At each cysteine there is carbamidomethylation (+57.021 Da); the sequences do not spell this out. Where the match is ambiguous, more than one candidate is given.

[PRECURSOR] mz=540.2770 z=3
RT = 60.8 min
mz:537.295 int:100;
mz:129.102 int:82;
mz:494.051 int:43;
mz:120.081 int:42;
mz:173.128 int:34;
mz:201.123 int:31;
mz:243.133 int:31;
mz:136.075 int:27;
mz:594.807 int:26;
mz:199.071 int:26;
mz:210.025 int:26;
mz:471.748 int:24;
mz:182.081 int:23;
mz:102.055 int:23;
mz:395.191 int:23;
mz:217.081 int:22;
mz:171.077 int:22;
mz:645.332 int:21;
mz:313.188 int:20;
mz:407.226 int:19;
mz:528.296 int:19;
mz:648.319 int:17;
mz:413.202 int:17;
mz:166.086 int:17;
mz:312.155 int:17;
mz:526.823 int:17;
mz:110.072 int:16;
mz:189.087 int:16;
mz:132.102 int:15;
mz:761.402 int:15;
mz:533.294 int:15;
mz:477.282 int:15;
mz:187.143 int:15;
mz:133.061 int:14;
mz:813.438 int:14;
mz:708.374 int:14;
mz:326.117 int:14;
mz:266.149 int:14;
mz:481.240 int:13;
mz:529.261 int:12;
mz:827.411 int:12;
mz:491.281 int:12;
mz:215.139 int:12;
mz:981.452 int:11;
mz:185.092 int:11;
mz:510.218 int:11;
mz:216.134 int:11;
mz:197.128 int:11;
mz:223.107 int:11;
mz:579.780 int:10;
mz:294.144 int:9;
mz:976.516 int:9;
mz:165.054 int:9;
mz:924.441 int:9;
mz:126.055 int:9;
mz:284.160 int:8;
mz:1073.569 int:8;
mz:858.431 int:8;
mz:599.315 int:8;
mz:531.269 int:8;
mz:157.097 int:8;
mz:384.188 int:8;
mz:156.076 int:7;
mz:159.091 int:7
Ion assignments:
m/z 102.055: a1
m/z 132.102: y1
m/z 189.087: a2
m/z 199.071: b2-H2O
m/z 217.081: b2
m/z 243.133: y2-H2O
m/z 312.155: b3-H2O
m/z 313.188: internal PSK
m/z 413.202: b4-H2O
m/z 533.294: y5
m/z 537.295: y10^2+
m/z 594.807: y11^2+
m/z 645.332: y12^2+
m/z 648.319: y6
m/z 761.402: y7
Likeliest peptide: ESLTDPSKLDSGKEL, confident, 99%
Mods: none; Calculated mass: 1617.8097 Da; Precursor error: -0.4 ppm; Intensity explained: 32%; Bonds covered: 8 of 14; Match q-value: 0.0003; Neutral mass: 1617.809 Da

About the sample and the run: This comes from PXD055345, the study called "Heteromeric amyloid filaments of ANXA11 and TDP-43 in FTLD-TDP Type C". The sample was taken from Homo sapiens. The sample: material: prefrontal cortex, sarkosyl-insoluble filament extract; clinical group: FTLD-TDP type C; extract: sarkosyl-insoluble, chymotrypsin digest; fraction: 1. Protease used: chymotrypsin. How were the spectra acquired? On Q Exactive Plus, using HCD.